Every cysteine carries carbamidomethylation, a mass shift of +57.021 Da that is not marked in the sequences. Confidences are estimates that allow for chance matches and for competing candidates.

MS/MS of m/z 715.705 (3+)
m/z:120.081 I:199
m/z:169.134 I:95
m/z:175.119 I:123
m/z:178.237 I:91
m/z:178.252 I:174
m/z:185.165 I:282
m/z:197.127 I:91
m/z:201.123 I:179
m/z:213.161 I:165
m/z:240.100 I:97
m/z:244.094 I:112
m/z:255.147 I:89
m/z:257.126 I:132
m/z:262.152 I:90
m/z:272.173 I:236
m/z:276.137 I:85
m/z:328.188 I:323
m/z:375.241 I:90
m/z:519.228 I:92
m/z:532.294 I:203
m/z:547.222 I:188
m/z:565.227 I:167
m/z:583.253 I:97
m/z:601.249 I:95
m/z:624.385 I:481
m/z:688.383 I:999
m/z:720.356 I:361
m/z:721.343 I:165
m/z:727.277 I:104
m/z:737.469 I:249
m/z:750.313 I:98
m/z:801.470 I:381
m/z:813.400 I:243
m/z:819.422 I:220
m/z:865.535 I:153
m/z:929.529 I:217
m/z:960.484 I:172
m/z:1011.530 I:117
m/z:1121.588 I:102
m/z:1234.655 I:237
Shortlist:
- LVDIENEFQQQLGVM[Oxidation]IPR	0.99
Modified residues: oxidation on M15
Formula: C94H153N25O30S
Bond coverage: 9 of 17
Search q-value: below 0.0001
Measured neutral mass: 2144.093 Da
Labelled peaks:
mz,ion
120.081,immonium F
175.119,y1
185.165,a2
213.161,b2
244.094,int. EN
255.147,y2-17
257.126,int. QQ
272.173,y2
276.137,int. FQ
328.188,b3
532.294,y4
624.385,y6-64
688.383,y6
737.469,y7-64
801.470,y7
813.400,b7
865.535,y8-64
929.529,y8

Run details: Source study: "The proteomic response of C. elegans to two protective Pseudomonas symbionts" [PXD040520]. The origin of the sample is Caenorhabditis elegans. Sample conditions: material: whole body; genotype: wild type; treatment: Escherichia coli OP50 (control); time: 12 h post L4 (young adult); medium: peptone-free medium plates. Enzyme: trypsin. Data were collected with HCD fragmentation on Orbitrap Fusion Lumos.